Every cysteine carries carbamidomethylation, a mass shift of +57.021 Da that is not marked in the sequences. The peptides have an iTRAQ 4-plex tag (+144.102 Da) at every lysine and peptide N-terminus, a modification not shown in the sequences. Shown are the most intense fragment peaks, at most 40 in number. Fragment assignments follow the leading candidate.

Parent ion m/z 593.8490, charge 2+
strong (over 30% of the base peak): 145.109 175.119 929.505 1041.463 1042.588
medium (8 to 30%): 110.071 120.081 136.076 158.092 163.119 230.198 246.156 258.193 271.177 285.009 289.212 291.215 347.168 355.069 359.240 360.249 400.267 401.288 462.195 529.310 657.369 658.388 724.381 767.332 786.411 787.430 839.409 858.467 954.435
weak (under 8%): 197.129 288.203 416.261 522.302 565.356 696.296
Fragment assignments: whole tag (145.109), y1-NH3 (158.092), y1 (175.119), a1 (230.198), b1 (258.193), y2-NH3 (271.177), y2 (288.203), b3 (400.267), y3 (401.288), b4 (529.310), b5 (657.369), y5 (658.388), b6 (786.411), y6 (787.430), y7 (858.467), y8 (929.505)
Assignment: LAAEQELIR (prob. 99%)
Chemical formula: C49[13C]3H91N14[15N]O16
Monoisotopic mass: 1185.6839 Da
Error: -0.4 ppm
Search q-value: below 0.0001
From protein: Plectin (Plec, Q9QXS1)
Position in protein: 1854-1862
Taxon: Mus musculus
Observed mass: 1185.683 Da
Order not fixed by the main ion series: none

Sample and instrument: Species: Mus musculus. Sample details: material: sperm; itraq mix: Cmtm4 knockout and wild type. The proteins had been digested by trypsin. MS instrument: Q Exactive.